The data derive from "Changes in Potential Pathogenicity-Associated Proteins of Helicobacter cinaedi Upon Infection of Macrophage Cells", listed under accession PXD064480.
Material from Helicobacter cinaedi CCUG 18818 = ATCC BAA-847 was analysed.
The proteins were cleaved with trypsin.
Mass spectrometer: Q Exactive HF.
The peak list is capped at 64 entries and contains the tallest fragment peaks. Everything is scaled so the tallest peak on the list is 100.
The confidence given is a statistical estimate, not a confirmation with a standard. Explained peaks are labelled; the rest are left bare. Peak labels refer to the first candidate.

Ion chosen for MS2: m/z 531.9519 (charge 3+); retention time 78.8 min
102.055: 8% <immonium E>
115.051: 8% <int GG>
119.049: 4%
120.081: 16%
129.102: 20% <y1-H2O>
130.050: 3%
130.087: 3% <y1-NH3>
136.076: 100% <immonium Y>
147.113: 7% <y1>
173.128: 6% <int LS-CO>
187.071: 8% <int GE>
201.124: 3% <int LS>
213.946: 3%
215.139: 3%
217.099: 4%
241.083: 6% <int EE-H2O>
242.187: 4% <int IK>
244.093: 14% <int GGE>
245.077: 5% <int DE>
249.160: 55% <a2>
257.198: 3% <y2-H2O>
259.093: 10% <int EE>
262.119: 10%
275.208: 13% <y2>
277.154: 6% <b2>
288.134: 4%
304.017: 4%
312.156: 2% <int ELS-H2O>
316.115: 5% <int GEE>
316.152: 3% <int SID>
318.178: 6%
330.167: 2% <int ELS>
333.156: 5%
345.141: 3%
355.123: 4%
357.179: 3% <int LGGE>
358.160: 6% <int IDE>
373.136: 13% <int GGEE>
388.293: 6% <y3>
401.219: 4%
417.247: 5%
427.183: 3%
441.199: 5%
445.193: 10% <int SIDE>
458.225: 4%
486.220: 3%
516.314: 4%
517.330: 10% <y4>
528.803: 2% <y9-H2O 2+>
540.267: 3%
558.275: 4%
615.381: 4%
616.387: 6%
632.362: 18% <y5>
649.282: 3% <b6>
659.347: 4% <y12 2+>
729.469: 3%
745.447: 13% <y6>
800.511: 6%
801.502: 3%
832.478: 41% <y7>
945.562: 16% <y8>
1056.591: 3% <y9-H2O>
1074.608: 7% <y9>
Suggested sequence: YLGGEELSIDEIKK [99%]
Modifications: none
Chemical formula: C71H116N16O25
Calculated mass: 1592.8298 Da
Bond coverage: 10 of 13
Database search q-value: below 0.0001
Protein match: Elongation factor G (fusA, A0AAI8MNR2)
Protein positions: 230-243
Taxon: Helicobacter cinaedi
Precursor neutral mass: 1592.834 Da
Residues the ladder does not order: Y1-L2, G3-E5